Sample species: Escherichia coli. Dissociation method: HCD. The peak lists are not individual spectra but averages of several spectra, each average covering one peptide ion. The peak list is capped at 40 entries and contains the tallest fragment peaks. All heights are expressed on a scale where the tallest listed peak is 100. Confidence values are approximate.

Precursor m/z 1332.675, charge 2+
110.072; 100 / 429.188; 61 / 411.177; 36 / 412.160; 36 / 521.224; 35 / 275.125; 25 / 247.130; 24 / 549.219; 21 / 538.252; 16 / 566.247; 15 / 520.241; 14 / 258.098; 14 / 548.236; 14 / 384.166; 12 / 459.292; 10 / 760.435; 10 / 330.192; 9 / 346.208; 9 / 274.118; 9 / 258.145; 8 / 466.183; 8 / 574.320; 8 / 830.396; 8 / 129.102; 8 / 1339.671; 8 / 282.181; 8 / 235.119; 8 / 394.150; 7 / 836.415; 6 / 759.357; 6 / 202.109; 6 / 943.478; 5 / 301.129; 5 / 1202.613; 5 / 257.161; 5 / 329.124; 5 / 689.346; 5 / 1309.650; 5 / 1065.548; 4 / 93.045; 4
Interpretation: QYHHPLAIHLDHHTKFDDIAQK
Est. probability: 90%
Mods: none; Monoisotopic mass: 2663.3357 Da; Bonds covered: 10 of 21; Organism: Escherichia coli; Residues the ladder does not order: Q1-H3, P5-D11, T14-K15, A20-K22
Explained peaks:
110.072: H immonium
429.188: b3
411.177: b3-H2O
412.160: b3-NH3
275.125: internal HH
247.130: internal HH-CO
549.219: b4-NH3
538.252: a4
566.247: b4
548.236: b4-H2O
459.292: y4
346.208: y3
274.118: b2-H2O
258.145: y2-NH3
574.320: y5
830.396: b7-NH3
129.102: y1-H2O
1339.671: y11
282.181: internal PLA
235.119: internal HP
836.415: y7
759.357: b6-NH3
943.478: b8-NH3
301.129: internal YH
1202.613: y10
257.161: y2-H2O
689.346: y6
1065.548: y9